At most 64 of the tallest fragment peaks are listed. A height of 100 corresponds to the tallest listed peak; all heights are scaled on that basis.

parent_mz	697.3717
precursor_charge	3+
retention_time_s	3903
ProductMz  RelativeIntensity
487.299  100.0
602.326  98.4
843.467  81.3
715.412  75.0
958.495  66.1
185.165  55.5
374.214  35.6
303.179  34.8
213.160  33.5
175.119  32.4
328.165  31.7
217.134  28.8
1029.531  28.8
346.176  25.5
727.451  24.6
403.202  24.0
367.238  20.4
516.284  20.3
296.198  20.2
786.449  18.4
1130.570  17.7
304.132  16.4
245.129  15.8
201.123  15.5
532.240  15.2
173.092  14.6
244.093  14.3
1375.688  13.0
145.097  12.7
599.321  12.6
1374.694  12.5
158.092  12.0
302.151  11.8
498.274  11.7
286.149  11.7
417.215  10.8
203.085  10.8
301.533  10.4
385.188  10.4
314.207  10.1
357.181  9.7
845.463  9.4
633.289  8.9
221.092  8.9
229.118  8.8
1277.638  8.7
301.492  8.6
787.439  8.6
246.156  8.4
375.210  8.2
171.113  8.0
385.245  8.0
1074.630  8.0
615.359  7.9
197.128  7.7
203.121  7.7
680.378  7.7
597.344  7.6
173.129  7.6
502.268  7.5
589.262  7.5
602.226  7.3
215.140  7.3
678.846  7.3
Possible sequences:
- VLTAMVTPFTADGALDLAGAR | firm
Mods: none; Calculated mass: 2089.0878 Da; Precursor mass error: +2.6 ppm; Explained intensity: 87%; Backbone bonds with an ion: 19 of 20; Residues whose order the peaks leave open: V1-L2
Peak annotations:
ion	m/z
int TA-CO	145.097
y1-NH3	158.092
int TA	173.092
int VT-CO	173.129
y1	175.119
a2	185.165
int LT-H2O	197.128
int VT	201.123
int AM	203.085
b2	213.160
int LT	215.140
int PF-CO	217.134
int LD	229.118
int ADG	244.093
int PF	245.129
y2	246.156
y3-NH3	286.149
b3-H2O	296.198
int AMV	302.151
y3	303.179
int TAM	304.132
b3	314.207
int TPF-H2O	328.165
int TPF	346.176
b4-H2O	367.238
y4	374.214
b4	385.245
int TAMV	403.202
int LTAM	417.215
y5	487.299
b5-H2O	498.274
b5	516.284
int PFTAD	532.240
int PFTADG	589.262
b6-H2O	597.344
y6	602.326
b6	615.359
y14-H2O²⁺	678.846
y7	715.412
y8	786.449
y9	843.467
y10	958.495
y11	1029.531
y12	1130.570
y13	1277.638
y14	1374.694
b14	1375.688

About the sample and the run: Organism of origin: Streptomyces peucetius subsp. caesius. Enzyme used for proteolysis: trypsin. Instrument = Q Exactive HF; fragmentation = HCD.